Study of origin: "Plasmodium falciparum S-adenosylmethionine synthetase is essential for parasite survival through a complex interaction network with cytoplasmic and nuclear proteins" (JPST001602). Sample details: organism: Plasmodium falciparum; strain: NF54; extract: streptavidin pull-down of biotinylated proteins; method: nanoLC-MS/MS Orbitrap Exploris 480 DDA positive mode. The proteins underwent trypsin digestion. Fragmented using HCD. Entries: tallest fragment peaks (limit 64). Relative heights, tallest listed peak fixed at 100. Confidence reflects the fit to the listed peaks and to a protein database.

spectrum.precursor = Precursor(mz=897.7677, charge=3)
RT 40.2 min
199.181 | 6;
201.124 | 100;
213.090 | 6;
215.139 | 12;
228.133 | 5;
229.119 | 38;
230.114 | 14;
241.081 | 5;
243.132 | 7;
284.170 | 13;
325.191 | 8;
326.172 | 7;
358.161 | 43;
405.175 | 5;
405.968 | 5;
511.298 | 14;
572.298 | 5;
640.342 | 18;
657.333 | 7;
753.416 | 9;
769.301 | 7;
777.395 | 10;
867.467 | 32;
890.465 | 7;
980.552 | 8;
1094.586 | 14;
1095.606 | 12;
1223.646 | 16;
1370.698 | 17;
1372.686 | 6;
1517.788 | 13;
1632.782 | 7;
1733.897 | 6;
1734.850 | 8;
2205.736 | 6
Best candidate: DIELTQEETDFFENINIENIHK
Posterior probability: 99%
Calculated monoisotopic mass: 2690.2712 Da
Mass error: +3.8 ppm
Share of listed intensity explained: 78%
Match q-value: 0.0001
Precursor neutral mass: 2690.281 Da
Identified fragments:
199.181 | 6 unknown;
201.124 | 100 a2;
213.090 | 6 unknown;
215.139 | 12 int(LT);
228.133 | 5 int(NI);
229.119 | 38 b2;
230.114 | 14 int(TQ);
241.081 | 5 unknown;
243.132 | 7 int(IE);
284.170 | 13 y2;
325.191 | 8 unknown;
326.172 | 7 unknown;
358.161 | 43 b3;
405.175 | 5 unknown;
405.968 | 5 unknown;
511.298 | 14 y4;
572.298 | 5 b5;
640.342 | 18 y5;
657.333 | 7 unknown;
753.416 | 9 y6;
769.301 | 7 unknown;
777.395 | 10 unknown;
867.467 | 32 y7;
890.465 | 7 unknown;
980.552 | 8 y8;
1094.586 | 14 y9;
1095.606 | 12 unknown;
1223.646 | 16 y10;
1370.698 | 17 y11;
1372.686 | 6 unknown;
1517.788 | 13 y12;
1632.782 | 7 y13;
1733.897 | 6 unknown;
1734.850 | 8 unknown;
2205.736 | 6 unknown